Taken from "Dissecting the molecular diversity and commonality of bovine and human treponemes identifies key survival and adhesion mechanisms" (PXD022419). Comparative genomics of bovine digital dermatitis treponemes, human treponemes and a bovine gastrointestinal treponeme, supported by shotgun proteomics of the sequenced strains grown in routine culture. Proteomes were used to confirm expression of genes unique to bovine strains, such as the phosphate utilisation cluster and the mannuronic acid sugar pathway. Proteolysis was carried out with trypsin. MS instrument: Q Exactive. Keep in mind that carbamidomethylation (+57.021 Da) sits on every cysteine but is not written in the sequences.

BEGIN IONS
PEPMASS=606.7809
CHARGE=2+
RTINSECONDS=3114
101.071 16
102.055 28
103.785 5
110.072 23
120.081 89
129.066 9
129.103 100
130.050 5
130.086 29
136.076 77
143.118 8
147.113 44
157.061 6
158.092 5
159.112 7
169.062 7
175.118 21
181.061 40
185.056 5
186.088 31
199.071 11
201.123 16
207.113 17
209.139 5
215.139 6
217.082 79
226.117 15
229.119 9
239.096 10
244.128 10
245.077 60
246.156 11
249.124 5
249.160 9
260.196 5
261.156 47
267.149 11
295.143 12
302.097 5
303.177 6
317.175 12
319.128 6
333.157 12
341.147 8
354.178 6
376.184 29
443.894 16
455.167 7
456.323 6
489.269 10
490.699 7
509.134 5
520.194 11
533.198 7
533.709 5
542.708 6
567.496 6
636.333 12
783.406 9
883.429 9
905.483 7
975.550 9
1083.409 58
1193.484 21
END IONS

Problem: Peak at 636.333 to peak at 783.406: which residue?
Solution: That is a gap of 147.073, so it matches phenylalanine (F) (residue mass 147.068).

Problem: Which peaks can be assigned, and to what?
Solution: Q immonium = 101.071; E immonium = 102.055; F immonium = 120.081; y1-H2O+ = 129.103; y1-NH3+ = 130.086; y1+ = 147.113; a2+ = 217.082; y2-NH3+ = 244.128; b2+ = 245.077; y2+ = 261.156; b3+ = 302.097; internal GQF = 333.157; y3+ = 376.184; y4+ = 489.269; y5+ = 636.333; y6+ = 783.406

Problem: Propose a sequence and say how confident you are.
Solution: DEGQFFLDNK - 99%